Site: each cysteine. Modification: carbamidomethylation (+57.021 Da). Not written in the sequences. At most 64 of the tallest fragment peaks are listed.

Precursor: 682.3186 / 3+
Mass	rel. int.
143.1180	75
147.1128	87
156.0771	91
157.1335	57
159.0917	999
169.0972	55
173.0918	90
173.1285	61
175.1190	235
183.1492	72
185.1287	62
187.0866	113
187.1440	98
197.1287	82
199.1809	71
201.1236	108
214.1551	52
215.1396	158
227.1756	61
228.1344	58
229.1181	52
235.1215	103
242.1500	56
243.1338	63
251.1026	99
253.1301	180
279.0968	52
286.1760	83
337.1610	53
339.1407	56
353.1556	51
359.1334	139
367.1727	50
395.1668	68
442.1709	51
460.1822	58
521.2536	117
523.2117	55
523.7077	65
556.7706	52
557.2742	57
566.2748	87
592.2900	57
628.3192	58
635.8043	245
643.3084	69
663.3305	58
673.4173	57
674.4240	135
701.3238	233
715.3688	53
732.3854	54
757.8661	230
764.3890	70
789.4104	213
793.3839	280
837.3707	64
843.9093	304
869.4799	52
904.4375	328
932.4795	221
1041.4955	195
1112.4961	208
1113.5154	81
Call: DGWTALMSAAHN(deam)GSEEIVR (99%)
Mods: deamidation on N12
Share of listed intensity explained: 60%
Backbone bonds with an ion: 12 of 18
From protein: Ankyrin repeat protein 1 (GL50803_0014434, A8B918)
Peak identities: 175.1190 (y1), 732.3854 (y6), 789.4104 (y7), 904.4375 (y8), 1041.4955 (y9), 521.2536 (y9^2+), 556.7706 (y10^2+), 592.2900 (y11^2+), 635.8043 (y12^2+), 701.3238 (y13^2+), 757.8661 (y14^2+), 793.3839 (y15^2+), 843.9093 (y16^2+), 359.1334 (b3), 460.1822 (b4), 715.3688 (y6-NH3), 442.1709 (b4-H2O), 157.1335 (int(AL-CO)), 173.0918 (int(TA)), 185.1287 (int(AL)), 215.1396 (int(EI-CO)), 243.1338 (int(EI)), 286.1760 (int(TAL)), 367.1727 (int(SAAH)), 395.1668 (int(AAHN(deam))), 159.0917 (imm W), 557.2742 (y10^2+ isotope)

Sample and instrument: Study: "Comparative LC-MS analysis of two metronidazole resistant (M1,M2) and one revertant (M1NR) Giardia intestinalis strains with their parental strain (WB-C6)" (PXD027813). Biological source: Giardia lamblia ATCC 50803. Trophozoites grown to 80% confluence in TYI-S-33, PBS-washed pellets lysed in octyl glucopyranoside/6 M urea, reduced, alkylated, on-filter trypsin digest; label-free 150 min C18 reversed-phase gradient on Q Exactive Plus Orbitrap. Experimental condition: material: trophozoite cells; medium: TYI-S-33; strain: WB-C6; genotype: parental, metronidazole sensitive. Cleaved with trypsin. Acquisition: HCD on Q Exactive Plus.